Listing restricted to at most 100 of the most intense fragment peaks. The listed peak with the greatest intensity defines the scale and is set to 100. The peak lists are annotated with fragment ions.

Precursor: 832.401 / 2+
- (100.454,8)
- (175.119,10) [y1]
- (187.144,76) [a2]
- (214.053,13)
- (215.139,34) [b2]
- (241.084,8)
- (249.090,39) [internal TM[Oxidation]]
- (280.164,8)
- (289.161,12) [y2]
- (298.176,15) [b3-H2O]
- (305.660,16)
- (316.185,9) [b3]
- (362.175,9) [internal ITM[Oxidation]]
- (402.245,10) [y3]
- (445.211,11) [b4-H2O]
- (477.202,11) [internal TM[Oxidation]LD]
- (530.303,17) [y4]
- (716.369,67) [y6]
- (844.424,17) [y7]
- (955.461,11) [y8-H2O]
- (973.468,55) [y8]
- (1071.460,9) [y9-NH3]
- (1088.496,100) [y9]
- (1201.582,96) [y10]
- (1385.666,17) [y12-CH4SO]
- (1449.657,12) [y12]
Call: TITM[Oxidation]LDEQGEQLNR
Match confidence: confident, 99%
PTMs: oxidation on M4
Molecular formula: C67H114N20O27S
Calculated monoisotopic mass: 1662.7883 Da
Share of listed intensity explained: 92%
Bonds covered: 11 of 13
From protein: Synaptosomal-associated protein 23 (Snap23, O09044)
Residues: 41-54
Organism: Mus musculus
Precursor neutral mass: 1662.787 Da

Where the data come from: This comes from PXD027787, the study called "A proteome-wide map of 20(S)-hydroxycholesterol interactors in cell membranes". Organism of origin: Mus musculus. Experimental condition: strain: NIH3T3; material: cell lysate; extract: biotinylated 20(S)-hydroxycholesterol probe pulldown. Enzyme used for proteolysis: trypsin. Fragmentation method: HCD.